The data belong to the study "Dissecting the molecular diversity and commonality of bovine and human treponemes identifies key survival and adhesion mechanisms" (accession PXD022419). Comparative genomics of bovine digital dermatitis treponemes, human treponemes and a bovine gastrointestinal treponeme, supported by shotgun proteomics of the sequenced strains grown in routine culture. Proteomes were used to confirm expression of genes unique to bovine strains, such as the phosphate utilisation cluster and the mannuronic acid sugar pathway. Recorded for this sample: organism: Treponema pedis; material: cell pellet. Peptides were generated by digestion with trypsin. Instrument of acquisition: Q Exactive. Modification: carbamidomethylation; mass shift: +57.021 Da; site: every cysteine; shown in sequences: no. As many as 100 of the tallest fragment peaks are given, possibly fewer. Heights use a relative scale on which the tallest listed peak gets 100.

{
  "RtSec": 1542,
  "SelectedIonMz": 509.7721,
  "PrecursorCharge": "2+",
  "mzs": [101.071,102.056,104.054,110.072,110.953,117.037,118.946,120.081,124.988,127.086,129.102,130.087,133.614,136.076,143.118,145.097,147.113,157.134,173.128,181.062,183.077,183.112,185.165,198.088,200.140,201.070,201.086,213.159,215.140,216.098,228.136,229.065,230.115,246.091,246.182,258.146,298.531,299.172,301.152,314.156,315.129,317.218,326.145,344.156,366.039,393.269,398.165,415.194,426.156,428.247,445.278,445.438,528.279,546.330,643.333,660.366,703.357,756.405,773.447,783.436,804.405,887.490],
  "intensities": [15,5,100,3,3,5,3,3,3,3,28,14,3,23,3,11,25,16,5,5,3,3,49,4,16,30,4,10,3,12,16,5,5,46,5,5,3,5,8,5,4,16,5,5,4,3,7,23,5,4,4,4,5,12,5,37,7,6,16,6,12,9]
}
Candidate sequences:
  MNINTQAVK (near certain, 99%)
Formula: C42H75N13O14S; Explained intensity: 62%; Backbone bonds with an ion: 8 of 8; Protein match: Ribosomal subunit interface protein (TPE_1978, S5ZPA6); Protein positions: 14-22; Precursor neutral mass: 1017.530 Da; Termini: one end was not made by the enzyme
Fragment matches:
immonium Q 101.071
immonium M 104.054
y1-H2O 129.102
y1-NH3 130.087
y1 147.113
int(NT-H2O) 198.088
int(NI-CO) 200.140
int(NT) 216.098
int(NI) 228.136
b2-NH3 229.065
int(TQ) 230.115
b2 246.091
y2 246.182
int(QAV) 299.172
int(TQA) 301.152
y3 317.218
int(NTQ-H2O) 326.145
int(NTQ) 344.156
int(NTQA) 415.194
y4-NH3 428.247
y4 445.278
y5 546.330
y6-NH3 643.333
y6 660.366
y7 773.447
y8 887.490